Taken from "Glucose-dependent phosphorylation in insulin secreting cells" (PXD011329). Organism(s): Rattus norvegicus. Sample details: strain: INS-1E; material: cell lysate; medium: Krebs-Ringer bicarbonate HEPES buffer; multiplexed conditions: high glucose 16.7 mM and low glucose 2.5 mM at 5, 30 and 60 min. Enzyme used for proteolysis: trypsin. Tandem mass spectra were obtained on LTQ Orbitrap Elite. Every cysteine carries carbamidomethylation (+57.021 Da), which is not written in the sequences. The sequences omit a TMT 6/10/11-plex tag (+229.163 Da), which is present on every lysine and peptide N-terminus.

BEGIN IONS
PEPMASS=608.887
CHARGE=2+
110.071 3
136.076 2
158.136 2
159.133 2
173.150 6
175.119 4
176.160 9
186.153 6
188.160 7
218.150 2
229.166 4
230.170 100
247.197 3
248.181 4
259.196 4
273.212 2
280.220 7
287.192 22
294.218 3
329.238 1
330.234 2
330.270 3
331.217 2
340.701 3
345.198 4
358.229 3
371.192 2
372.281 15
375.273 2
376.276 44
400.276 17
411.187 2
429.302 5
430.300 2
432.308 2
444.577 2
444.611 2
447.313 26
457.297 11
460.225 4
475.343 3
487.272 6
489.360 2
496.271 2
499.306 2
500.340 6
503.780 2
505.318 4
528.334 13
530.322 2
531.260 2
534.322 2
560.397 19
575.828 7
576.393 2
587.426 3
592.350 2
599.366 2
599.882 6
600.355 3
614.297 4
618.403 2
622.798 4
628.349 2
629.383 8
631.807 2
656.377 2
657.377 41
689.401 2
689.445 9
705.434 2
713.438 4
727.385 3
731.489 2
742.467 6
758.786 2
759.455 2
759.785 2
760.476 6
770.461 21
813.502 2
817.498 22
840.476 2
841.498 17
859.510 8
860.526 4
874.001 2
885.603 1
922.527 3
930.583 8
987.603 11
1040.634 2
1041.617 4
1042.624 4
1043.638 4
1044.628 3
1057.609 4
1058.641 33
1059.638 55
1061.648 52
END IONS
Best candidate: GLGAEIAK
Match confidence: 0.99
Alternative assignments: none close
Mods: only the fixed ones | Molecular formula: C49[13C]8H99N11[15N]2O15 | Calculated monoisotopic mass: 1215.7593 Da | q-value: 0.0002 | Neutral mass: 1215.759 Da | Residues whose order the peaks leave open: none
Ion assignments: y1 +K (376.276); y2 +A (447.313); y3 +I (560.397); y4 +E (689.445); y5 +A (760.476); y6 +G (817.498); y7 +L (930.583); b1 +G (287.192); b2 +L (400.276); b3 +G (457.297); b4 +A (528.334); b5 +E (657.377); b6 +I (770.461); b7 +A (841.498); y5-H2O (742.467); a1 (259.196); a2 (372.281); a3 (429.302); a4 (500.340); a5 (629.383); a7 (813.502); prec-H2O++ (599.882); int LGAE (371.192); cleaved tag (230.170)